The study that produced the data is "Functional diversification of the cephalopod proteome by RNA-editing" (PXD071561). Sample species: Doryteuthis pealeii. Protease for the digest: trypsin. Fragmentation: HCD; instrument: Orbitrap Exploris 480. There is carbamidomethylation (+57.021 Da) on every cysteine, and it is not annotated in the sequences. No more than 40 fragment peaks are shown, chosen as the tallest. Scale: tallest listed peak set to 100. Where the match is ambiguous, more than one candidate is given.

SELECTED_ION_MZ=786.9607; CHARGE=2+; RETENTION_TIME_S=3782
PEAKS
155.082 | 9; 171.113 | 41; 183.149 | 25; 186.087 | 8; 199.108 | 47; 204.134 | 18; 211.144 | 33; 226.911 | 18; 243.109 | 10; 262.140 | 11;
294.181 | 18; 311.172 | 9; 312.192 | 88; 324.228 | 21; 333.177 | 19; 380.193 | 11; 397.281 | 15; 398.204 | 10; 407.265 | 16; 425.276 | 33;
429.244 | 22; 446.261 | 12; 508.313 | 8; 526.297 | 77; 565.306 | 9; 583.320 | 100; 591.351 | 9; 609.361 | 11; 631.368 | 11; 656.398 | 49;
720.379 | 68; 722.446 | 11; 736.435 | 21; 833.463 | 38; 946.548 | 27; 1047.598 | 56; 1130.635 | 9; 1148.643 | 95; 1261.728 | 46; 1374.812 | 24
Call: TPLLTTLLHGPPGAGK
Estimated confidence: 99%
Mods: none
Elemental formula: C72H121N19O20
Matched intensity: 87%
Cleavages seen: 12 of 15
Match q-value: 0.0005
Measured neutral mass: 1571.907 Da
Fragment assignments: 155.082 (internal-GP), 171.113 (a2), 183.149 (internal-PL-CO), 186.087 (internal-GAG), 199.108 (b2), 204.134 (y2), 211.144 (internal-PL), 294.181 (b3-H2O), 312.192 (b3), 324.228 (internal-PLL), 380.193 (internal-PPGAG), 397.281 (a4), 407.265 (b4-H2O), 425.276 (b4), 429.244 (y5), 508.313 (b5-H2O), 526.297 (y6), 583.320 (y7), 609.361 (b6-H2O), 631.368 (y13++), 720.379 (y8), 722.446 (b7-H2O), 736.435 (y15++), 833.463 (y9), 946.548 (y10), 1047.598 (y11), 1130.635 (y12-H2O), 1148.643 (y12), 1261.728 (y13), 1374.812 (y14)